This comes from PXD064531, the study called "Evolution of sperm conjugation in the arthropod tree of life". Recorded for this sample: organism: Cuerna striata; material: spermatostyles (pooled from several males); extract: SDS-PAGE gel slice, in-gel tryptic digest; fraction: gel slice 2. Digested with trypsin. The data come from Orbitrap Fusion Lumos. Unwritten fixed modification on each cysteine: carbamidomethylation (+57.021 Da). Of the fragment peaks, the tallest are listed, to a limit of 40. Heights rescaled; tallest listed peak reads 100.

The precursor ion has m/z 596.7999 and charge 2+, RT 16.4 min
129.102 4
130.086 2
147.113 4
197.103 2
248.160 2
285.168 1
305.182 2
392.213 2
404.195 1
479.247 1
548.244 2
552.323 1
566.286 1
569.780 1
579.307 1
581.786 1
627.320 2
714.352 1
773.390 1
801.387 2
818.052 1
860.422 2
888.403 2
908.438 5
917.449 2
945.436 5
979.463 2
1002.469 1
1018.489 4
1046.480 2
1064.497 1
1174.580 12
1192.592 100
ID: GRAPSSASSSGTK, probability 0.99
Mods: none
Chemical formula: C46H81N17O20
Calculated monoisotopic mass: 1191.5844 Da
Precursor error: +0.7 ppm
Explained intensity: 85%
Bonds covered: 8 of 12
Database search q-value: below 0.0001
Order not fixed by the main ion series: G1-R2, P4-A7
What each peak is:
| m/z | ion |
|---|---|
| 147.113 | y1 |
| 248.160 | y2 |
| 305.182 | y3 |
| 392.213 | y4 |
| 479.247 | y5 |
| 566.286 | y6 |
| 908.438 | y10 |
| 979.463 | y11 |
| 285.168 | b3 |
| 627.320 | b7 |
| 714.352 | b8 |
| 801.387 | b9 |
| 888.403 | b10 |
| 945.436 | b11 |
| 1046.480 | b12 |
| 129.102 | y1-H2O |
| 130.086 | y1-NH3 |
| 197.103 | b2-NH3 |
| 773.390 | a9 |
| 860.422 | a10 |
| 1018.489 | a12 |
| 1192.592 | parent |